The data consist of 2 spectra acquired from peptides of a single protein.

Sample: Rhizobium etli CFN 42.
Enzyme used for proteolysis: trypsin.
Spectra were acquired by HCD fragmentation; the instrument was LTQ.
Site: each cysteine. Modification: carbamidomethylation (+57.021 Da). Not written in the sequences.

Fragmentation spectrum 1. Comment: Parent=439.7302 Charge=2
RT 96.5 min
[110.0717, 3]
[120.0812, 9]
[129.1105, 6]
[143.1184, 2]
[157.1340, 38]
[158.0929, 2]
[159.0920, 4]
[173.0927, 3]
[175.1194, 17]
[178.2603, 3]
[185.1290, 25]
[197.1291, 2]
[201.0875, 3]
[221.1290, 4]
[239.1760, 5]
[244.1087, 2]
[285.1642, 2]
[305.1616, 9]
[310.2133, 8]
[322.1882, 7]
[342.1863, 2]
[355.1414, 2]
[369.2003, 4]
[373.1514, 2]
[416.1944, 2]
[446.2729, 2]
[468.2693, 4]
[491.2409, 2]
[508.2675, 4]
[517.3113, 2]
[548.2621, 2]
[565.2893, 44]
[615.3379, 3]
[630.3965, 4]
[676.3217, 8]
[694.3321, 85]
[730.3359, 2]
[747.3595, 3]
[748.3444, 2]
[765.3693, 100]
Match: IAEGWFR
ID confidence: 0.99
Next best: none
Labelled peaks:
[110.0717, 3] (n/a)
[120.0812, 9] (F immonium)
[129.1105, 6] (n/a)
[143.1184, 2] (n/a)
[157.1340, 38] (a2+)
[158.0929, 2] (y1-NH3+)
[159.0920, 4] (W immonium)
[173.0927, 3] (int AE-CO)
[175.1194, 17] (y1+)
[178.2603, 3] (n/a)
[185.1290, 25] (b2+)
[197.1291, 2] (n/a)
[201.0875, 3] (int AE)
[221.1290, 4] (n/a)
[239.1760, 5] (n/a)
[244.1087, 2] (int GW)
[285.1642, 2] (n/a)
[305.1616, 9] (y2-NH3+)
[310.2133, 8] (n/a)
[322.1882, 7] (y2+)
[342.1863, 2] (n/a)
[355.1414, 2] (int EGW-H2O)
[369.2003, 4] (n/a)
[373.1514, 2] (int EGW)
[416.1944, 2] (n/a)
[446.2729, 2] (n/a)
[468.2693, 4] (n/a)
[491.2409, 2] (y3-NH3+)
[508.2675, 4] (y3+)
[517.3113, 2] (n/a)
[548.2621, 2] (y4-NH3+)
[565.2893, 44] (y4+)
[615.3379, 3] (n/a)
[630.3965, 4] (n/a)
[676.3217, 8] (y5-H2O+)
[694.3321, 85] (y5+)
[730.3359, 2] (n/a)
[747.3595, 3] (y6-H2O+)
[748.3444, 2] (y6-NH3+)
[765.3693, 100] (y6+)

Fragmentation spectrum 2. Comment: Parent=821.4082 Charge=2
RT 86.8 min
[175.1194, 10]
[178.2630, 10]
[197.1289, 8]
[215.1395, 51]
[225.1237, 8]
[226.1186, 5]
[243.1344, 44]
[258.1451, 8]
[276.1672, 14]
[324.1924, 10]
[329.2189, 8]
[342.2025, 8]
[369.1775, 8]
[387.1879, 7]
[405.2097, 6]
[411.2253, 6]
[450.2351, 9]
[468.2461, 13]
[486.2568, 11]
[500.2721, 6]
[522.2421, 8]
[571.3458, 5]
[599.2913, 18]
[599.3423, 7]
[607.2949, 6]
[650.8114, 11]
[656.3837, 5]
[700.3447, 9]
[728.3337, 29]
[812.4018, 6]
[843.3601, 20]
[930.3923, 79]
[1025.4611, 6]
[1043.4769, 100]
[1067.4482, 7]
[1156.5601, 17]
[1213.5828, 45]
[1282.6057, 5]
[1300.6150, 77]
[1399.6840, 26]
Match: EIVSGILSDEGHETR
ID confidence: 0.99
Next best: none
Labelled peaks:
[175.1194, 10] (y1+)
[178.2630, 10] (n/a)
[197.1289, 8] (n/a)
[215.1395, 51] (a2+)
[225.1237, 8] (b2-H2O+)
[226.1186, 5] (n/a)
[243.1344, 44] (b2+)
[258.1451, 8] (int SGI)
[276.1672, 14] (y2+)
[324.1924, 10] (b3-H2O+)
[329.2189, 8] (n/a)
[342.2025, 8] (b3+)
[369.1775, 8] (n/a)
[387.1879, 7] (n/a)
[405.2097, 6] (y3+)
[411.2253, 6] (b4-H2O+)
[450.2351, 9] (n/a)
[468.2461, 13] (b5-H2O+)
[486.2568, 11] (b5+)
[500.2721, 6] (n/a)
[522.2421, 8] (y9++)
[571.3458, 5] (a6+)
[599.2913, 18] (y5+)
[599.3423, 7] (b6+)
[607.2949, 6] (y11++)
[650.8114, 11] (y12++)
[656.3837, 5] (n/a)
[700.3447, 9] (y13++)
[728.3337, 29] (y6+)
[812.4018, 6] (p-H2O++)
[843.3601, 20] (y7+)
[930.3923, 79] (y8+)
[1025.4611, 6] (y9-H2O+)
[1043.4769, 100] (y9+)
[1067.4482, 7] (n/a)
[1156.5601, 17] (y10+)
[1213.5828, 45] (y11+)
[1282.6057, 5] (y12-H2O+)
[1300.6150, 77] (y12+)
[1399.6840, 26] (y13+)

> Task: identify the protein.
C4-dicarboxylate transport transcriptional regulatory protein DctD (ntrX, Q2K8U8).

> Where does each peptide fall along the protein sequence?
EIVSGILSDEGHETR (16-30), IAEGWFR (287-293).

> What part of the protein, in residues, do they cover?
Sequence coverage is 5% (22 of 454 residues).